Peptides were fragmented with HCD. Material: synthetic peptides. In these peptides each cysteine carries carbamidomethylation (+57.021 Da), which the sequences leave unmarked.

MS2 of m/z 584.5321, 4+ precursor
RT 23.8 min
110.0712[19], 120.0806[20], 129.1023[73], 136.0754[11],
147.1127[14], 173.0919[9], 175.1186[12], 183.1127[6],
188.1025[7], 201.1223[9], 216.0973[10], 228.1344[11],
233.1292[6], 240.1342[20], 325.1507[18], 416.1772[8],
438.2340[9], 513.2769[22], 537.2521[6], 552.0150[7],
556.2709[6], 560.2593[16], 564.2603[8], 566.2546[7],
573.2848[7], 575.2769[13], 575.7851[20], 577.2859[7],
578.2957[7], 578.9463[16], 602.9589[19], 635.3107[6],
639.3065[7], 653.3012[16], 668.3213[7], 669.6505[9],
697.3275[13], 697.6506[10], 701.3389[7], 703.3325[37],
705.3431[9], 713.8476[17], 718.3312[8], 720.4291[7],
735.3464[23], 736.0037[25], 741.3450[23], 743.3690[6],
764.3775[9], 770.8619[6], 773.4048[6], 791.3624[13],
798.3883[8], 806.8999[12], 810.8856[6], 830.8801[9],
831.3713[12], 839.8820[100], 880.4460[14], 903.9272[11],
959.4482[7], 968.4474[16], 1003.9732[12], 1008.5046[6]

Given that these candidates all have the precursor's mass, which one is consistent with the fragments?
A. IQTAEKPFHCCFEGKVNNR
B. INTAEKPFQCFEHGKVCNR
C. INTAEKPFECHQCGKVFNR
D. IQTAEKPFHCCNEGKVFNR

C (INTAEKPFECHQCGKVFNR). For the b and y ions, the match counts are 2 for A, 12 for B, 16 for C and 3 for D.

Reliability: 99%
Interpreted peaks: 175.12 [y1], 880.45 [y7], 1008.50 [y8], 573.28 [y9++], 653.30 [y10++], 791.36 [y12++], 839.88 [y13++], 560.26 [y13+++], 903.93 [y14++], 602.96 [y14+++], 968.45 [y15++], 1003.97 [y16++], 669.65 [y16+++], 703.33 [y17+++], 741.35 [y18+++], 228.13 [b2], 830.88 [y13-H2O++], 831.37 [y13-NH3++], 959.45 [y15-H2O++], 173.09 [int TA], 188.10 [int NT-CO], 216.10 [int NT], 416.18 [int NTAE], 110.07 [H immonium], 120.08 [F immonium]